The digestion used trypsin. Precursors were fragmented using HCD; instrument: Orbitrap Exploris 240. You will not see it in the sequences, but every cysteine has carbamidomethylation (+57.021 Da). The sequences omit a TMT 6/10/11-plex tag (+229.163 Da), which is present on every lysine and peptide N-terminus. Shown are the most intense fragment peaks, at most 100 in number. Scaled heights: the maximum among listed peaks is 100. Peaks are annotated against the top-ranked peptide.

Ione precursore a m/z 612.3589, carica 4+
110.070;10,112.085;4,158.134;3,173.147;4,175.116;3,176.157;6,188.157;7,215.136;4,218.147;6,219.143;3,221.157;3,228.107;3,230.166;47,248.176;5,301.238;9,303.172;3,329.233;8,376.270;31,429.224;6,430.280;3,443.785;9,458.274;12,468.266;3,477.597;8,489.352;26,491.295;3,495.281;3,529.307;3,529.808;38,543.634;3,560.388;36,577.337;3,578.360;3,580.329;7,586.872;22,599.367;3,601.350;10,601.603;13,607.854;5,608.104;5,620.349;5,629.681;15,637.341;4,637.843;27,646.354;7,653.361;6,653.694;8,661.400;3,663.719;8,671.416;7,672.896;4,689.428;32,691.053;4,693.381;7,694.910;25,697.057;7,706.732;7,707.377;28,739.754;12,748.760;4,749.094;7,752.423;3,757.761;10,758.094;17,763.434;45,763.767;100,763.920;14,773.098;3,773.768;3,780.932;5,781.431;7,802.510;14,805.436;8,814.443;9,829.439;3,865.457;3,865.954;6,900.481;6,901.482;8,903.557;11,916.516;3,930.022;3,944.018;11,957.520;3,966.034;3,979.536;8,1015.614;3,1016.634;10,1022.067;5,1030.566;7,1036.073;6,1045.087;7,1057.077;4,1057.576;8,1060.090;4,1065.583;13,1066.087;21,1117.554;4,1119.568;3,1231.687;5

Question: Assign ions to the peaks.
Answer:
112.085 imm(R-NH3)
215.136 internal LT
230.166 tag ion
301.238 a1
329.233 b1
376.270 y1
430.280 a2
443.785 b4^2
458.274 b2
477.597 b9^3
489.352 y2
529.307 b3
529.808 b6^2
560.388 y3
578.360 y8-NH3^2
580.329 b7^2
586.872 y8^2
607.854 precursor-H2O^4
608.104 precursor-NH3^4
629.681 b13^3
637.843 b8^2
653.361 b14^3
653.694 b14^3 13C
663.719 y14^3
671.416 y4-H2O
689.428 y4
691.053 b15^3
694.910 y10^2
706.732 y15^3
707.377 b9-NH3^2
752.423 y11^2
763.434 b10-H2O^2
763.920 b10-NH3^2
780.932 y12^2
781.431 y12^2 13C
802.510 y5
814.443 b11-NH3^2
903.557 y6
944.018 b13^2
979.536 b14^2
1016.634 y7
1036.073 b15^2

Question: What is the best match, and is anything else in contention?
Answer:
1) VEAKGDTDRLTLEALK | 99%

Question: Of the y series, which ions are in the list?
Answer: y1, y2, y3, y4, y5, y6, y7, y8, y10, y11, y12, y14 and y15.

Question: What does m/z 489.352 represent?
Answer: Peak m/z 489.352 -> y2: the last 2 residues (LK), charge 1+.

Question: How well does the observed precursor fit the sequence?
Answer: Expected m/z 612.3676; deviation -14.1 ppm.

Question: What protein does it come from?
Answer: Arpin (Arpin, Q9D0A3), residues 102 to 117.